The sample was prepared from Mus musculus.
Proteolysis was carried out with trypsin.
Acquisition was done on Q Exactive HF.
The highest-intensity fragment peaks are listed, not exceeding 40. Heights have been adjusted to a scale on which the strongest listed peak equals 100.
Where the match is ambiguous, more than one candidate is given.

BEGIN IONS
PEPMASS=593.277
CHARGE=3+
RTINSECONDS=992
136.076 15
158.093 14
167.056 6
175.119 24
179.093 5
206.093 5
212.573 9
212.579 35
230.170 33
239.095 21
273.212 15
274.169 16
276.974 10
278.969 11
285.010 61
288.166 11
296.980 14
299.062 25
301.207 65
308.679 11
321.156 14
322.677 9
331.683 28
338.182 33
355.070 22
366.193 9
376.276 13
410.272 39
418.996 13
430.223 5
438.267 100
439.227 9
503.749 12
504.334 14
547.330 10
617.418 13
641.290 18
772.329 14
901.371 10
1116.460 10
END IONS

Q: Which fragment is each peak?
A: 175.119 [y1 +R]; 338.182 [y2 +Y]; 641.290 [y5 +SSE]; 772.329 [y6 +M]; 901.371 [y7 +E]; 1116.460 [y9 +SQ]; 301.207 [b1 +(tmt)-A]; 438.267 [b2 +H]; 288.166 [b3 2+ +H]; 331.683 [b4 2+ +S]; 439.227 [b6 2+ +SQ]; 503.749 [b7 2+ +E]; 158.093 [y1-NH3]; 321.156 [y2-NH3]; 322.677 [b4-H2O 2+]; 366.193 [b5-H2O 2+]; 430.223 [b6-H2O 2+]; 273.212 [a1]; 410.272 [a2]; 547.330 [a3]; 136.076 [immonium Y]; 230.170 [tag ion]

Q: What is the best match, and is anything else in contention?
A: (tmt)-AHHSSQEMSSEYR
Confidence: firm